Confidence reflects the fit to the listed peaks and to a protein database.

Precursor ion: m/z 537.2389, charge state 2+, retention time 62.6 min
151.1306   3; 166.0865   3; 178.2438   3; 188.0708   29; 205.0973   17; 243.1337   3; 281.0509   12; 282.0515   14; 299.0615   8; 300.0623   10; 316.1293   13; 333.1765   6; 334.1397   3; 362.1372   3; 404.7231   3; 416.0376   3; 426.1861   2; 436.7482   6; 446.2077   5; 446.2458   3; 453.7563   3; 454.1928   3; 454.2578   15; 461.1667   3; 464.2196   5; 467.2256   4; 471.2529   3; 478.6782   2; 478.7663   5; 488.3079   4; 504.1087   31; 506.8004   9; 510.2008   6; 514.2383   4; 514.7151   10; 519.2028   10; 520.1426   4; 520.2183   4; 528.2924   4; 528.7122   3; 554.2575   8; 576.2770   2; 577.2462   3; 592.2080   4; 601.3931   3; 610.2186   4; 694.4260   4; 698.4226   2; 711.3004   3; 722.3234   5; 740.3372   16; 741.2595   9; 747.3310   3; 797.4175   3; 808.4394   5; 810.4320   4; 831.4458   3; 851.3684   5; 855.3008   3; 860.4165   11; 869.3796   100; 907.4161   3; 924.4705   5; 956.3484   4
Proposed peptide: TDHLSWEW (confidence 0.99)
Mods: none
Theoretical neutral mass: 1072.4614 Da
Intensity explained: 36%
Cleavages seen: 4 of 7
Protein: Rho GDP-dissociation inhibitor 1 (ARHGDIA, P52565)
Taxon: Homo sapiens
Order taken from the database: T1-L4
Fragment matches: 869.3796 is b7, 205.0973 is y1, 740.3372 is b6, 316.1293 is y2-H2O, 554.2575 is b5, 851.3684 is b7-H2O, 722.3234 is b6-H2O, 467.2256 is b4, 520.2183 is y3, 334.1397 is y2, 426.1861 is b7-H2O++
Looks chimeric with: EFDSMMNTV/2 at m/z 537.22, with 333.1765 is y3, 464.2196 is y4, 610.2186 is b5, 741.2595 is b6, 855.3008 is b7, 956.3484 is b8

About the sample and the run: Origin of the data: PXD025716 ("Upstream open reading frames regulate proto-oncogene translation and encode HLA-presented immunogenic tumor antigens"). The origin of the sample is Homo sapiens. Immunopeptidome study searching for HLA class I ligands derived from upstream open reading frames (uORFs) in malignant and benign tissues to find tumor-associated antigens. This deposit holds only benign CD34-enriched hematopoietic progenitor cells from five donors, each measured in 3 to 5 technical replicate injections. Sample conditions: material: CD34-enriched hematopoietic progenitor cells from mobilized blood; clinical group: benign (no hematological malignancy); extract: HLA class I peptides (W6/32 immunoaffinity); method: nano-LC-MS/MS, Orbitrap Fusion Lumos, CID, positive. Digestion: none; peptides measured without protease treatment. These are CID spectra.